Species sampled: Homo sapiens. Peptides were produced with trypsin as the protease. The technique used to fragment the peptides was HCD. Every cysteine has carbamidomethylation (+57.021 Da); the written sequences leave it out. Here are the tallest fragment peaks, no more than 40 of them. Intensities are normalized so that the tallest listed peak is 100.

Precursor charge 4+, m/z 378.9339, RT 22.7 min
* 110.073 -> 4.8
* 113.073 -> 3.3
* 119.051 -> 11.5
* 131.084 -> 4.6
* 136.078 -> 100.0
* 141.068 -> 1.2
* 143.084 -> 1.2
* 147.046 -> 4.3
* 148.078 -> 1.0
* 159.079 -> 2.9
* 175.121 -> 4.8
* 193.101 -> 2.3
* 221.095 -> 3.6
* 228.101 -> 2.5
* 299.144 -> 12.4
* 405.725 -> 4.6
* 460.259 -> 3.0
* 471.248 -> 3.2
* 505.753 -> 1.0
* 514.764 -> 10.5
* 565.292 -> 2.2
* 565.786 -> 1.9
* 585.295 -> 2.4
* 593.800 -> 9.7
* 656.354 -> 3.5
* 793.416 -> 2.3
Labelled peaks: 175.12 -> y1 +R; 405.73 -> y6++; 471.25 -> y7++ +M; 514.76 -> y8++ +S; 565.29 -> y9++ +T; 593.80 -> y10++ +G; 656.35 -> y5-NH3; 793.42 -> y6-NH3; 299.14 -> a2; 131.08 -> internal GT-CO; 141.07 -> internal GT-H2O; 159.08 -> internal GT; 193.10 -> internal YG-CO; 221.10 -> internal YG; 110.07 -> H immonium; 136.08 -> Y immonium
Best match: YYGTSMHERVNR (prob. 90%)
Chemical formula: C64H97N21O20S
Precursor error: +8.3 ppm
Protein: Carnosine N-methyltransferase (CARNMT1, Q8N4J0)
Protein positions: 75-86
Protein's organism: Homo sapiens
Measured neutral mass: 1511.706 Da